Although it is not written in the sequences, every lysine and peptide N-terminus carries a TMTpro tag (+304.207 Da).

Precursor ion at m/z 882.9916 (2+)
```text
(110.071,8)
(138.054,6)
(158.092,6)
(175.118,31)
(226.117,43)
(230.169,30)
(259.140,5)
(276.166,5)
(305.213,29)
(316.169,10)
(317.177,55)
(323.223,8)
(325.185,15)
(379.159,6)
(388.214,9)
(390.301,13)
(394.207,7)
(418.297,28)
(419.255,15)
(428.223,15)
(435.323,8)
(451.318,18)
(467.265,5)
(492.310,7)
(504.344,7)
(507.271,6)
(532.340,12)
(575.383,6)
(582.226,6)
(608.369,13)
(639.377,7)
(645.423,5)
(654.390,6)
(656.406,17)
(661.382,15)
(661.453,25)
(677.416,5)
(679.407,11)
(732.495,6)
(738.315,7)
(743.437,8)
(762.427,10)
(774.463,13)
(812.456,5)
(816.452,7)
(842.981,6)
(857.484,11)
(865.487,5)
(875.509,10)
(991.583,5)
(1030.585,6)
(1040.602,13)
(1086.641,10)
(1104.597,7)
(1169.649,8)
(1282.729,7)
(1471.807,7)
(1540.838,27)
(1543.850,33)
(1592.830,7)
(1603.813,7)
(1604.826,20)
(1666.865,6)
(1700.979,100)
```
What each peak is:
m/z 175.118: y1
m/z 305.213: intact tag
m/z 656.406: y6
m/z 661.382: b3
m/z 419.255: b1
m/z 1040.602: y10-CH4SO
m/z 532.340: b2
m/z 875.509: b5
m/z 762.427: b4
m/z 743.437: y7
m/z 1169.649: y11-CH4SO
m/z 1471.807: b11-H2O
m/z 1104.597: y10
m/z 639.377: y6-NH3
m/z 1282.729: y12-CH4SO
m/z 504.344: a2
m/z 158.092: y1-NH3
m/z 276.166: y2
m/z 259.140: y2-NH3
Shortlist:
* NLETLM(ox)SPLGITR: fairly high
Elemental formula: C70[13C]7H134N18[15N]2O24S
Error: -5.1 ppm
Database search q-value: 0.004
Neutral mass: 1763.969 Da

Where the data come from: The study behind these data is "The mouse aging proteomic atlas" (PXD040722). The origin of the sample is Mus musculus. Sample conditions: strain: C57BL/6J; genotype: wild type; mixed in run: ages 6, 15, 24 and 30 months. Enzyme: trypsin. The instrument was Orbitrap Fusion Lumos.